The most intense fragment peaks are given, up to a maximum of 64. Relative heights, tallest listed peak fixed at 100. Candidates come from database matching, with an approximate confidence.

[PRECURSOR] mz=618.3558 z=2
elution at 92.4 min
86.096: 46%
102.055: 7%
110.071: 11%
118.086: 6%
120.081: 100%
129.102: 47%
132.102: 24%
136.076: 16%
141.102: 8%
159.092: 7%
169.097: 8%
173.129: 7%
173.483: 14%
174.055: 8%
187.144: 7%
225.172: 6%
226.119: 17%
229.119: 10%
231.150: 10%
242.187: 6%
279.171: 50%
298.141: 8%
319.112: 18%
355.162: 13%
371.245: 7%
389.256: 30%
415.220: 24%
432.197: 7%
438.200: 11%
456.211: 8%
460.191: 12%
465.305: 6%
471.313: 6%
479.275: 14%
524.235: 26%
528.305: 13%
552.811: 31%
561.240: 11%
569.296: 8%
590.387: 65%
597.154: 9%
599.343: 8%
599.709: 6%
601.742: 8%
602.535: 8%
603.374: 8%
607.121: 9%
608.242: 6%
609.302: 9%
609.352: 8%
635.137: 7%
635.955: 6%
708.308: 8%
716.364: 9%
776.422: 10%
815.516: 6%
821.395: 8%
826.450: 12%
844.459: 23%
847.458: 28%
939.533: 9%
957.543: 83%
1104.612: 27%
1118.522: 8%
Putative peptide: KLFPQETLFL [99%]
PTMs: none
Calculated monoisotopic mass: 1234.6962 Da
Error: +0.7 ppm
Bonds covered: 5 of 9
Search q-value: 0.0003
Source protein: FAS-associated factor 1 (FAF1, Q9UNN5)
Residues: 637-646
Organism: Homo sapiens
Fragment ions: 86.096 -> imm(L/I), 102.055 -> imm(E), 120.081 -> imm(F), 132.102 -> y1, 226.119 -> int PQ, 242.187 -> b2, 279.171 -> y2, 355.162 -> int PQE, 371.245 -> b3-H2O, 389.256 -> b3, 456.211 -> int PQET, 479.275 -> b8++, 552.811 -> b9++, 569.296 -> int PQETL, 609.352 -> parent-H2O++, 716.364 -> int PQETLF, 826.450 -> b7-H2O, 844.459 -> b7, 847.458 -> y7, 939.533 -> b8-H2O, 957.543 -> b8, 1104.612 -> b9

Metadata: Material from Homo sapiens was analysed. The sample: run type: fraction series; strain: SK-N-MC expressing HLA-A*02:01; material: cells; health: Ewing sarcoma; treatment: interferon gamma; dose: 100 IU/mL; time: 24 h; extract: HLA class I peptides (bb7.2 immunoprecipitation); fraction: 9. There was no protease digestion in this experiment. MS instrument: Orbitrap Fusion | fragmentation: HCD.